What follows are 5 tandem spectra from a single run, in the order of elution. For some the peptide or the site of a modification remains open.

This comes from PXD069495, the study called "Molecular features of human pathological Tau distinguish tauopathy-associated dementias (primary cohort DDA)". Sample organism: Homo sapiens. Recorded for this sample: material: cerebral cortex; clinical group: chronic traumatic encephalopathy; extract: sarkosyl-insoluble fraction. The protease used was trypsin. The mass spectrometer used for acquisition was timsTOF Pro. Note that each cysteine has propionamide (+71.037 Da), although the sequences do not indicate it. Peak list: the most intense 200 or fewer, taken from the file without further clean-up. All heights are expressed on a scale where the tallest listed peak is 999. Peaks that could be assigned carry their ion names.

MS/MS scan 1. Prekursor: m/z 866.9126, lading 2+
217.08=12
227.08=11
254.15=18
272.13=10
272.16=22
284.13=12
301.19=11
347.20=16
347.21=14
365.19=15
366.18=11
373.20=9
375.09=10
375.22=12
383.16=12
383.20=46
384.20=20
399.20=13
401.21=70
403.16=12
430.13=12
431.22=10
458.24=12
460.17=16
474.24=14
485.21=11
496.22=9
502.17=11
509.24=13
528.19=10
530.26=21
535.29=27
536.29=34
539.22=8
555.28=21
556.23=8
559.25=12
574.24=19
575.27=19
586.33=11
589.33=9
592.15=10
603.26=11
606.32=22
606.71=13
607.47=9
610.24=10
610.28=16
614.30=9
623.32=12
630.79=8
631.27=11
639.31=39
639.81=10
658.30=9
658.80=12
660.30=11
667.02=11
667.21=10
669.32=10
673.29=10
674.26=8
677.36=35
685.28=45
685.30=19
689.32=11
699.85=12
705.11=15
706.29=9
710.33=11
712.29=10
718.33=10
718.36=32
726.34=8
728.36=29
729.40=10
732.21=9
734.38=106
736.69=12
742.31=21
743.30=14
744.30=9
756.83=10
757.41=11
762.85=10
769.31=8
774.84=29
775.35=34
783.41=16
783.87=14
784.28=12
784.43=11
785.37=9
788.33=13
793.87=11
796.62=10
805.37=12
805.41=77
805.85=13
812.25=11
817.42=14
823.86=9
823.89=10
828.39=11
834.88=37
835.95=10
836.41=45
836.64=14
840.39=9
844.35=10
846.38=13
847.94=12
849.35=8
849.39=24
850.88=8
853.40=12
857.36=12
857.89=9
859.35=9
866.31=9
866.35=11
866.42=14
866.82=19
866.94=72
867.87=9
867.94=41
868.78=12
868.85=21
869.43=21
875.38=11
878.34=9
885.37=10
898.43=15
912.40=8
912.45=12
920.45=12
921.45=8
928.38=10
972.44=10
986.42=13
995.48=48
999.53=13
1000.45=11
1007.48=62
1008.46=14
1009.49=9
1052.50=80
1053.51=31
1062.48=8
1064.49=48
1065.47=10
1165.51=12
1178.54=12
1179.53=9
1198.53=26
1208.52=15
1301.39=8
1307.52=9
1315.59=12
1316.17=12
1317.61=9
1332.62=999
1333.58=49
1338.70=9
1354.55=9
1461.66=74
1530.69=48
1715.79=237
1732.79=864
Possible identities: no reliable match

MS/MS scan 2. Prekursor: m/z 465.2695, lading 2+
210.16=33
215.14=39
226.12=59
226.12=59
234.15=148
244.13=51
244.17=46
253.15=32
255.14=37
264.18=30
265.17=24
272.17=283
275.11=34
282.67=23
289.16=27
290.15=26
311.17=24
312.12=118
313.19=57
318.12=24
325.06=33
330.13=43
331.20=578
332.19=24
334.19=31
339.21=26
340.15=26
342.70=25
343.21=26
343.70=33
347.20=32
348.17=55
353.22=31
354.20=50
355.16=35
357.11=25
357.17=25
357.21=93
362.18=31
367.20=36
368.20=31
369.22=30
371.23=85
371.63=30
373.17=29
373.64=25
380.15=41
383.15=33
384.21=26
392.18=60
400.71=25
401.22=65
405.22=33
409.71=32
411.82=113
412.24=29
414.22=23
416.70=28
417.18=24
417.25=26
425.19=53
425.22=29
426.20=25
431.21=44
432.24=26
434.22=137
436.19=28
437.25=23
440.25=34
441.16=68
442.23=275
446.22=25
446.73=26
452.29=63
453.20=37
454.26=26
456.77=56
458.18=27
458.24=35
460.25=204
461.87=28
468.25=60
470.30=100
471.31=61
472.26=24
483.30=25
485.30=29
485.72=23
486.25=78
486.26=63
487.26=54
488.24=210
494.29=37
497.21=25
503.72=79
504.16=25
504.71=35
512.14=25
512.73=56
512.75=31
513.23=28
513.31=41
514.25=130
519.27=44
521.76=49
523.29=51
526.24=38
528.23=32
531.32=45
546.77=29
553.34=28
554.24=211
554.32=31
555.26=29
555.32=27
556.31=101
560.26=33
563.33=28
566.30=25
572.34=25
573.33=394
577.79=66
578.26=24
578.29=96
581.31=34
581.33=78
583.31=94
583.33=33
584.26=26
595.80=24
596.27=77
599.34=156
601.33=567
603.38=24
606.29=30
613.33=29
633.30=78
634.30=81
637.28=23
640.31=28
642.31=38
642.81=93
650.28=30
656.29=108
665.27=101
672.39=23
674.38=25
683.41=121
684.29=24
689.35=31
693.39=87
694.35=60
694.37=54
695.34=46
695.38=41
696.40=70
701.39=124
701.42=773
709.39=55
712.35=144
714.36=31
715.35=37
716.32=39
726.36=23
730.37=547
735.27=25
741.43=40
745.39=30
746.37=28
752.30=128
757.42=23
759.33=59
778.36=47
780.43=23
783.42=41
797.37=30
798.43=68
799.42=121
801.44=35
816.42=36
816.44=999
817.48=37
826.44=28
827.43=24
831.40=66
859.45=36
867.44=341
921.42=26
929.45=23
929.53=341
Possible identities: not identified

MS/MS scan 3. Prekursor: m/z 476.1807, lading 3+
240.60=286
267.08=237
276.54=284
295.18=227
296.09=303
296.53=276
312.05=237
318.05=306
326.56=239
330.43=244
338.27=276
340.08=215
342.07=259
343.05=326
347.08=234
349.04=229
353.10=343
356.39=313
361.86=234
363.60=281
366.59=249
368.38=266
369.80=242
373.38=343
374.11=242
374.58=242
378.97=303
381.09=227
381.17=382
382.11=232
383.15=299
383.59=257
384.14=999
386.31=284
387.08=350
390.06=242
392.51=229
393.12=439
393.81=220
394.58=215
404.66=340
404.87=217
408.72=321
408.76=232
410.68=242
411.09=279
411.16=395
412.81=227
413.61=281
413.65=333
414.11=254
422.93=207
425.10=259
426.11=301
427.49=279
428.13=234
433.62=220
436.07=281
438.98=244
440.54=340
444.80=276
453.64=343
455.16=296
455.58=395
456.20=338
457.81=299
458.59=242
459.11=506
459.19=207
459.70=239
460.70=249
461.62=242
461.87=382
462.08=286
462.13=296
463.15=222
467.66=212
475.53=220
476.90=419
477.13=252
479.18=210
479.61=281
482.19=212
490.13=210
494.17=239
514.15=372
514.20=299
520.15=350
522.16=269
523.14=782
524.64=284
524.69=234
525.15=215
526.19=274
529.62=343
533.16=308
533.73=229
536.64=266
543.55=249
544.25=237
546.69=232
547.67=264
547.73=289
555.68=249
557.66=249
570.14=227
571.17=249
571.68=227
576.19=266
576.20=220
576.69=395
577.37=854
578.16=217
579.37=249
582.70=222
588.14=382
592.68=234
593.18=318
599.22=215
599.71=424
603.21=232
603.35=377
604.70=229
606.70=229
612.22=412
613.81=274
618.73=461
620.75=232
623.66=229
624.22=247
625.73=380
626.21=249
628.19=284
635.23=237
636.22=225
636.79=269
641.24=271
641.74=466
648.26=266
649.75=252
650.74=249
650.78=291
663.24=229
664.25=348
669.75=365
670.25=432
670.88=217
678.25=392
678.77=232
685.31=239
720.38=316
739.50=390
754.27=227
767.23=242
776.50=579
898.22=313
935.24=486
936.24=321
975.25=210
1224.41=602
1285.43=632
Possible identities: no reliable match

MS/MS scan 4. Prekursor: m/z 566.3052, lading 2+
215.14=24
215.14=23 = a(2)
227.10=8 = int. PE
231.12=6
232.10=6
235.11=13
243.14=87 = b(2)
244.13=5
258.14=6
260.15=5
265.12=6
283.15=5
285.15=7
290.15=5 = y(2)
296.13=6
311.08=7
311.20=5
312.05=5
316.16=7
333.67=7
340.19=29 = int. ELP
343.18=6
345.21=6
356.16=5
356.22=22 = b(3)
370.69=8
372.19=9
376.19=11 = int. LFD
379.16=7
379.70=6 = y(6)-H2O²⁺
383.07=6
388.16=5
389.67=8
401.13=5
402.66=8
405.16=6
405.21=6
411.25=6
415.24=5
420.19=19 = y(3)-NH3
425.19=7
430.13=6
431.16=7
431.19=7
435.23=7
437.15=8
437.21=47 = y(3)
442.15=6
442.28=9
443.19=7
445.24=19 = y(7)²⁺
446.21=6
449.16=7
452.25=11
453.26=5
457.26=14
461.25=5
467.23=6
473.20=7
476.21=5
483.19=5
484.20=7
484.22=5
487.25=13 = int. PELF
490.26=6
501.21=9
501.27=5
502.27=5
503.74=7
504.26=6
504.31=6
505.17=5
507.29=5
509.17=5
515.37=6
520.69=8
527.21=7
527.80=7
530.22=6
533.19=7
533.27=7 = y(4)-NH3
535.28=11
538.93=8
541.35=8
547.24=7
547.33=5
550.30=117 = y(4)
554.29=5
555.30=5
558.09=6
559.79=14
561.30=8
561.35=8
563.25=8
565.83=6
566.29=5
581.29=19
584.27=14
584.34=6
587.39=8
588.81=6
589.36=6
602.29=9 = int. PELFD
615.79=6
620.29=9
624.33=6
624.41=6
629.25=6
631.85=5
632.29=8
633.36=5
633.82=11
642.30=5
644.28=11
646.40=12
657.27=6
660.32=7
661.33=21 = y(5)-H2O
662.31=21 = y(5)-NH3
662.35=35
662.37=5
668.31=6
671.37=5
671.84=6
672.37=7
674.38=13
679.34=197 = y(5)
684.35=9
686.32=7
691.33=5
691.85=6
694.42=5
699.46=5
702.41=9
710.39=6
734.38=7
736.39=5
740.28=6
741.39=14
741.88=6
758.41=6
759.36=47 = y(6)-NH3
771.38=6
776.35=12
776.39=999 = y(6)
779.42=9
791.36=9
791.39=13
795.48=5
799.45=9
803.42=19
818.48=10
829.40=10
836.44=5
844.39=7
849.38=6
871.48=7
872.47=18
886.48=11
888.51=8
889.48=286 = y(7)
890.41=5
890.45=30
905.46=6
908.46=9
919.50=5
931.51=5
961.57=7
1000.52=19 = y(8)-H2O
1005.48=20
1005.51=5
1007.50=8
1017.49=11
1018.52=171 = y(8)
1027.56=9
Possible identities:
* IELPELFDR | strong, 95%
Bond coverage: 7 of 8; Organism: Homo sapiens

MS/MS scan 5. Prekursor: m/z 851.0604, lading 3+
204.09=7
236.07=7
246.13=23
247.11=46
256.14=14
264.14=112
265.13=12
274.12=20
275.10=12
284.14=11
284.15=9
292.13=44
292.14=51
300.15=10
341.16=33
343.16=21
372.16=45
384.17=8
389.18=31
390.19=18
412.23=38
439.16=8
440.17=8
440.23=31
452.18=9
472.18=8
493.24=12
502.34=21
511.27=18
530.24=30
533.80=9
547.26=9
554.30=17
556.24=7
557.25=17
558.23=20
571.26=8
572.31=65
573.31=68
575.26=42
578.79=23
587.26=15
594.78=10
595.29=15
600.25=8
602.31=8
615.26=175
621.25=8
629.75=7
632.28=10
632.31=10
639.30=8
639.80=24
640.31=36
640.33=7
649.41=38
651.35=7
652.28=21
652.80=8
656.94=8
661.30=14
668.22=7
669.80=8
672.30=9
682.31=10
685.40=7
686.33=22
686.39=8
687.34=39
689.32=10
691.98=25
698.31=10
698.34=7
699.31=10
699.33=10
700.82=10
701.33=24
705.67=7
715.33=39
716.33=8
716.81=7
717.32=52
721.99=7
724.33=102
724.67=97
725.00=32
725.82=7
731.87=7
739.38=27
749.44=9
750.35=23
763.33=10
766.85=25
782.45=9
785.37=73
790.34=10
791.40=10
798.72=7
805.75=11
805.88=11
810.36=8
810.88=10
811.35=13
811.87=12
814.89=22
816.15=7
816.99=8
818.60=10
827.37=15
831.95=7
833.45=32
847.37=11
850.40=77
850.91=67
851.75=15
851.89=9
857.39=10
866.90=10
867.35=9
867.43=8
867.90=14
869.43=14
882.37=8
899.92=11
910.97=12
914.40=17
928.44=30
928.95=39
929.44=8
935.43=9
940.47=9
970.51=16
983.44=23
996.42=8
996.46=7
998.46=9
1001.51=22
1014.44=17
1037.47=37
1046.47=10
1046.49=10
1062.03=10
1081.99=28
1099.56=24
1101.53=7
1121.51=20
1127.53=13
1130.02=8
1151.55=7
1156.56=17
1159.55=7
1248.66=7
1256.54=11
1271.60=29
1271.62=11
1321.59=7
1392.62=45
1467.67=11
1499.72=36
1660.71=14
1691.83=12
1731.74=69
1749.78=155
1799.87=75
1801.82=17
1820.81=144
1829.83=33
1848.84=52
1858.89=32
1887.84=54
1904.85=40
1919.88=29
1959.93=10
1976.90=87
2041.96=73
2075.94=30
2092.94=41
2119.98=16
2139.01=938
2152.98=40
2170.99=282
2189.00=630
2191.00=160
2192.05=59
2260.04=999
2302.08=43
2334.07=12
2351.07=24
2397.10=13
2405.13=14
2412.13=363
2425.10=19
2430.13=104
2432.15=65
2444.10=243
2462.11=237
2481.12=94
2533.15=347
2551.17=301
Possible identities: no confident match